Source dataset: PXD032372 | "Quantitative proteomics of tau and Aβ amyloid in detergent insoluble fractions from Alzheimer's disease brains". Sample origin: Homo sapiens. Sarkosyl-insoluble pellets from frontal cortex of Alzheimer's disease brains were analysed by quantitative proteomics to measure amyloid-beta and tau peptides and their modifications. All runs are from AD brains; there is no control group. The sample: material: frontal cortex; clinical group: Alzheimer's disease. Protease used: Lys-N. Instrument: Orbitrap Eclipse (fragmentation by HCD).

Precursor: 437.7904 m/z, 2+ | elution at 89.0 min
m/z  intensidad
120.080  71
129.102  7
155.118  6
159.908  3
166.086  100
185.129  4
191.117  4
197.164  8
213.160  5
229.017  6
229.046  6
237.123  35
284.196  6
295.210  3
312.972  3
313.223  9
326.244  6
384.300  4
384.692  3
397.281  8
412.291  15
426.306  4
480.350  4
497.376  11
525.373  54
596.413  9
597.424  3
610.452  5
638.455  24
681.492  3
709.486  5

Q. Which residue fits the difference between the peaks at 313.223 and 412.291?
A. A difference of 99.068 is observed; it matches valine (V), residue mass 99.068.

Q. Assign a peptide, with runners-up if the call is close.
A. KALVLIAF (99%)

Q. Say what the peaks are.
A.
m/z 120.080: Imm-F
m/z 166.086: y1
m/z 185.129: int AL
m/z 213.160: int LV
m/z 237.123: y2
m/z 284.196: int ALV
m/z 295.210: b3-H2O
m/z 313.223: b3
m/z 326.244: int LVL
m/z 397.281: int ALVL
m/z 412.291: b4
m/z 497.376: a5
m/z 525.373: b5
m/z 638.455: b6

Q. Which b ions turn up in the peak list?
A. b3, b4, b5 and b6.

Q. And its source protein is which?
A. Albumin (ALB, P02768), residues 44 to 51.

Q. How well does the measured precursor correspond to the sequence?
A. Since the calculated m/z is 437.7917, the error works out to -2.9 ppm.

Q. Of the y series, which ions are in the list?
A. y1 and y2.